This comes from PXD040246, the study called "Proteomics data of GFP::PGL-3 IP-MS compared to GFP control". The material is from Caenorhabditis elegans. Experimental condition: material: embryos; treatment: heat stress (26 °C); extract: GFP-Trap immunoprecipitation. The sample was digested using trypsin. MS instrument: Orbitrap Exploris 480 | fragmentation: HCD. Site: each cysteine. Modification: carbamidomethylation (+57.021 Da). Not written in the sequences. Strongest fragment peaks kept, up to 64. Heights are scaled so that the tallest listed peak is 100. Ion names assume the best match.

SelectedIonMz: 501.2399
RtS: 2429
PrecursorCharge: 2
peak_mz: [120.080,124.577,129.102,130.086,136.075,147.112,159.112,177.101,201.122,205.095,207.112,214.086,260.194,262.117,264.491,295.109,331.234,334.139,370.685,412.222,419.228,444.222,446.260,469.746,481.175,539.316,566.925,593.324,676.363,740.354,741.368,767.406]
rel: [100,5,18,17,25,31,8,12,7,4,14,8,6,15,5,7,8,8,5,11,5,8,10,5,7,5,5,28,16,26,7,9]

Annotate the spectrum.
imm. F 120.080
y1-H2O 129.102
y1-NH3 130.086
y1 147.112
int. GF-CO 177.101
int. GF 205.095
y2 260.194
b3 262.117
int. FM(+15.99) 295.109
y3 331.234
int. FDA 334.139
y6++ 370.685
y7-CH4SO++ 412.222
y7++ 444.222
y4 446.260
int. M(+15.99)FDA 481.175
y5 593.324
y6-CH4SO 676.363
y6 740.354

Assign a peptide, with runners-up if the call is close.
GGFM(+15.99)FDAIK, probability 99%

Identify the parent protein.
Glutathione peroxidase 1 (gpx-1, O02621), residues 116 to 124.